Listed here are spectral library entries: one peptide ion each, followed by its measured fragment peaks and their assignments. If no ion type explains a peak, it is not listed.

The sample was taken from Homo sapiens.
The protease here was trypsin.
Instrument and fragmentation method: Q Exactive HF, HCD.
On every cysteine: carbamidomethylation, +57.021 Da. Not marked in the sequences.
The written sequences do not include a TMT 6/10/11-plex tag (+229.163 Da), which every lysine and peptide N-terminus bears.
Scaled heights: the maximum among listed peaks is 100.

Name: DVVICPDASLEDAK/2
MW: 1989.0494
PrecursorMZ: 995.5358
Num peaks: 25
213.087 5 int. PD
230.170 58 whole tag
284.124 7 int. PDA
345.197 100 b1
373.118 6 int. CPD
376.275 26 y1
416.270 39 a2
444.265 96 b2
447.312 71 y2
515.339 22 a3
543.334 100 b3
562.340 18 y3
628.423 9 a4
656.418 36 b4
691.382 13 y4
788.454 11 a5
804.466 6 y5
816.448 13 b5
891.498 9 y6
962.536 17 y7
1028.528 7 b7
1174.615 20 y9
1334.645 7 y10
1447.728 3 y11
1448.730 3 y11 isotope
How sure: 99%